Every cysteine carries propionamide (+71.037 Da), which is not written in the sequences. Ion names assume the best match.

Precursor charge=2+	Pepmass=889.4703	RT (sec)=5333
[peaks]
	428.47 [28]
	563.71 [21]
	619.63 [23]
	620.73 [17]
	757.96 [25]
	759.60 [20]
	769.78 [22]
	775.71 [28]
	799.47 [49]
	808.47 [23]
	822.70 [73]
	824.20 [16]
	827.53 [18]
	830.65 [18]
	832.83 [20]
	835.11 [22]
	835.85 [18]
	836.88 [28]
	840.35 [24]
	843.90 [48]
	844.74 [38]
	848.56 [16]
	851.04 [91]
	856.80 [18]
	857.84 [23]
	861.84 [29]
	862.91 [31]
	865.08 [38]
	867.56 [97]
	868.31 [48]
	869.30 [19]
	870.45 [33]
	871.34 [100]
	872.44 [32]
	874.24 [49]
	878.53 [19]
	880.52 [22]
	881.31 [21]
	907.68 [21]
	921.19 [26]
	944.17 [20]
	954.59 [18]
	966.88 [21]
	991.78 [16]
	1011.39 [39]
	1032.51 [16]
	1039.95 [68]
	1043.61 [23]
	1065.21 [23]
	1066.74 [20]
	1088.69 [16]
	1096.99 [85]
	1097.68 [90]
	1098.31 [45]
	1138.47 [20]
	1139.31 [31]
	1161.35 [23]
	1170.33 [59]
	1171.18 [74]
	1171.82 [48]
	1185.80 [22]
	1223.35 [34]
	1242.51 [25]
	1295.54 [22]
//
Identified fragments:
y9	824.20
precursor-18(2+)	880.52
b11	1011.39
b12	1098.31
y13	1223.35
b14	1242.51
Proposed sequence: VGTALLDKVGGSSGPLYGS
Confidence: medium, 80%

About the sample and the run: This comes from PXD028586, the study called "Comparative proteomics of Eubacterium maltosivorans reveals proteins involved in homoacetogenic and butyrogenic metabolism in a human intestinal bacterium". The biological material was derived from Eubacterium maltosivorans. Sample details: material: cells; time: late exponential phase. Digestion of the proteins employed trypsin. Acquisition: CID on LTQ Orbitrap. Low-resolution MS/MS; allow 0.5 m/z on fragment masses.